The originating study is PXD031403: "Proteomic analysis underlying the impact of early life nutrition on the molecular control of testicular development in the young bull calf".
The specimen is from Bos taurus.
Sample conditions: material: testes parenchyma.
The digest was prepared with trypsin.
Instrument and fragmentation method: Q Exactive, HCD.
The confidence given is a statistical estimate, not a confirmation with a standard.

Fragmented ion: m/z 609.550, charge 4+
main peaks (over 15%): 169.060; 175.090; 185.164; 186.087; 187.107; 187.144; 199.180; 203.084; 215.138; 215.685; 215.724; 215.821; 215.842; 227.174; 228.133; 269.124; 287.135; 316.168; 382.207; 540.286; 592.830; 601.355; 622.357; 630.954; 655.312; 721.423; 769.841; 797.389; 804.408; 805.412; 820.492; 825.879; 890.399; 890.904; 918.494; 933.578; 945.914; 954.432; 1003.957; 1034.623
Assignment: MALLVQELSSHQWDAADDIHR (90%)
Modified residues: none | Formula: C105H163N31O34S | Calculated monoisotopic mass: 2434.1699 Da | Intensity explained: 25% | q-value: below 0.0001
Identified fragments: 203.084: b2, 175.090: a2, 316.168: b3, 890.904: y15++ isotope, 945.914: y16-NH3++, 797.389: y7, 890.399: y15++, 954.432: y16++, 540.286: y4, 1003.957: y17++, 825.879: y14++, 655.312: y5
Probably co-isolated: GQTLVVQFTVK, 2+, precursor 610.36. Ions: 186.087: b2, 287.135: b3, 622.357: y5, 721.423: y6, 820.492: y7, 1034.623: y9